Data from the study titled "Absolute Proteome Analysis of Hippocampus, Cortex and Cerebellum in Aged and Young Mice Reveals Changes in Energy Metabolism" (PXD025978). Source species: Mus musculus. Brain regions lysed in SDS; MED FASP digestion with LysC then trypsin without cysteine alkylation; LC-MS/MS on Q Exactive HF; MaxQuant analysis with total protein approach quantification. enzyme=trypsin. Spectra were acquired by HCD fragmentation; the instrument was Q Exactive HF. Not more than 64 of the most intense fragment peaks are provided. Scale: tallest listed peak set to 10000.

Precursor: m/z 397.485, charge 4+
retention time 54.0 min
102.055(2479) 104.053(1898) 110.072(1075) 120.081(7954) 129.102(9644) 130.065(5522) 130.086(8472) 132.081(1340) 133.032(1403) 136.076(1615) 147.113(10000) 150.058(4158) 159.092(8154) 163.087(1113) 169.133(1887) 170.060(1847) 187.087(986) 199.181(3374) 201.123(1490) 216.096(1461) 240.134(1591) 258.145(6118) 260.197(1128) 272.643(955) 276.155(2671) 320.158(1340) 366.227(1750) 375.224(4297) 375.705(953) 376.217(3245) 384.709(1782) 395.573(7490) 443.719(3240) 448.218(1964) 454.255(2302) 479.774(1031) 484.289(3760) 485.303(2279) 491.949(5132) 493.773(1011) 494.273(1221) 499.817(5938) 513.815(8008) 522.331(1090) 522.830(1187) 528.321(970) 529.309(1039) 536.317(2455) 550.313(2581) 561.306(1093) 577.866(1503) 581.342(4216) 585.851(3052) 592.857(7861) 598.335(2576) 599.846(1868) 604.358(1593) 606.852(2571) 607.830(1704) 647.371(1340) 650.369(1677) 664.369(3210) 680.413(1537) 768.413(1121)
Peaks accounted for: y1 147.113, y2 276.155, y3 375.224, y4 561.306, y11+++ 454.255, y12+++ 491.949, b8++ 485.303, b9++ 513.815, b10++ 606.852, y1-H2O 129.102, y1-NH3 130.086, y2-H2O 258.145, y4-NH3++ 272.643, b10-NH3++ 598.335, a2 199.181, imm. E 102.055, imm. Y 136.076, imm. W 159.092
Top candidate: LILRRYPGGWVEK - 99%
Mods: none
Matched intensity: 43%
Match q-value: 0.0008
Protein: Sodium/potassium-transporting ATPase subunit alpha-2 (Atp1a2, Q6PIE5)
Species: Mus musculus
Observed mass: 1585.911 Da